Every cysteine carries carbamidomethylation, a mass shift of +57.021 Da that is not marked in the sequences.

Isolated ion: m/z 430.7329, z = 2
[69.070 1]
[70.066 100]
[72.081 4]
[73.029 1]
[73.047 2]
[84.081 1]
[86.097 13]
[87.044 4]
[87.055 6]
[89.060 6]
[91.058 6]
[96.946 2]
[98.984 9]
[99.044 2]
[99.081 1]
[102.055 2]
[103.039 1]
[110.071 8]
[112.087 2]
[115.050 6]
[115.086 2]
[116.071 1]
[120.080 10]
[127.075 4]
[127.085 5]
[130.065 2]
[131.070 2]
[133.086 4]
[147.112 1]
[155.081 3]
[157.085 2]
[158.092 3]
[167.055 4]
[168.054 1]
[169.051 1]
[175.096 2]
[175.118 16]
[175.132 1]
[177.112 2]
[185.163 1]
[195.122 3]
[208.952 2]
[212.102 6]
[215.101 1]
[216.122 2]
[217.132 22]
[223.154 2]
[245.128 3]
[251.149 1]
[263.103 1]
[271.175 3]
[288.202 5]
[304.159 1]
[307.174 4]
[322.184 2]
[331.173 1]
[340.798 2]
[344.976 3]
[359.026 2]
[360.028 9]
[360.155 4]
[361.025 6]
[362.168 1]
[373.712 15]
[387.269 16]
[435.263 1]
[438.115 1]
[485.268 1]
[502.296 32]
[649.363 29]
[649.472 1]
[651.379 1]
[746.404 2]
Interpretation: GGPFDVLR, near certain
Elemental formula: C39H61N11O11; Explained intensity: 71%; Bond coverage: 6 of 7; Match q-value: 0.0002; Precursor neutral mass: 859.451 Da
Peak labels: {"imm P": 70.066, "imm V": 72.081, "imm L/I": 86.097, "a2": 87.055, "imm R-NH3": 112.087, "b2": 115.050, "imm F": 120.080, "GP-CO internal": 127.085, "GP internal": 155.081, "y1-NH3": 158.092, "y1": 175.118, "b3": 212.102, "DV internal": 215.101, "PF-CO internal": 217.132, "PF internal": 245.128, "FD internal": 263.103, "y2-NH3": 271.175, "y2": 288.202, "PFD internal": 360.155, "FDV internal": 362.168, "y6²⁺": 373.712, "y3": 387.269, "y4-NH3": 485.268, "y4": 502.296, "y5": 649.363}

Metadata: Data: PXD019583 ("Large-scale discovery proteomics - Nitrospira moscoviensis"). In terms of species, the sample is from Nitrospira moscoviensis. Conditions of this sample: run type: fraction series; strain: M-1; genome: NZ_CP011801.1; material: cells; medium: NOB mineral salts medium with nitrite; setting: membrane bioreactor, steady state; extract: soluble protein fraction, high pH reversed-phase fractionated; fraction: high pH fraction 5. Proteins were subjected to digestion with trypsin. Source instrument: Q Exactive.